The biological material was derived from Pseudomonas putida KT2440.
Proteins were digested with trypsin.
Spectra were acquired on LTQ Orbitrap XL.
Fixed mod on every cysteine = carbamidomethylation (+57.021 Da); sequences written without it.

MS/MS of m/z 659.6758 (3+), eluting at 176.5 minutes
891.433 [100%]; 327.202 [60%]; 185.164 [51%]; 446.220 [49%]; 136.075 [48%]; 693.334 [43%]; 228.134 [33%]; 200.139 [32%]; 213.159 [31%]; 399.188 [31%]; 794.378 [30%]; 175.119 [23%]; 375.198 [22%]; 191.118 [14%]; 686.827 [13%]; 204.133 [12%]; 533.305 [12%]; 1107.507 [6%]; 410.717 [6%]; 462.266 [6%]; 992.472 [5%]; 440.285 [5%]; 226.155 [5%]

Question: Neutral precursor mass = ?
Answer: Applying (m/z − 1.00728) × 3 yields 1976.006 Da.

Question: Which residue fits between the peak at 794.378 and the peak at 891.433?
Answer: Peak-to-peak difference 97.055; matches proline (P), residue mass 97.053.

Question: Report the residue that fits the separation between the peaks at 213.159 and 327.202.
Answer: Measured gap 114.043 versus residue mass 114.043: a match to asparagine (N).

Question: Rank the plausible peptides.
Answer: VLNIFPSVDTPTCATSVR (99%)

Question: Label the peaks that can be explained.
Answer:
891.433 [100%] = y8; 327.202 [60%] = b3; 185.164 [51%] = a2; 446.220 [49%] = y8++; 136.075 [48%] = unassigned; 693.334 [43%] = y6; 228.134 [33%] = int. LN; 200.139 [32%] = int. LN-CO; 213.159 [31%] = b2; 399.188 [31%] = int. PSVD; 794.378 [30%] = y7; 175.119 [23%] = y1; 375.198 [22%] = unassigned; 191.118 [14%] = unassigned; 686.827 [13%] = y13-H2O++; 204.133 [12%] = unassigned; 533.305 [12%] = y5; 1107.507 [6%] = y10; 410.717 [6%] = unassigned; 462.266 [6%] = y4; 992.472 [5%] = y9; 440.285 [5%] = b4; 226.155 [5%] = unassigned

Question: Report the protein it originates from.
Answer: Thiol peroxidase (tpx, Q88GY0), residues 48 to 65.

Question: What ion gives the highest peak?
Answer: m/z 891.433 is due to y8, that is, the last 8 residues (PTCATSVR), charge 1+.

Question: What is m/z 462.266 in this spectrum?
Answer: The peak at m/z 462.266 belongs to y4, i.e. the last 4 residues (TSVR), charge 1+.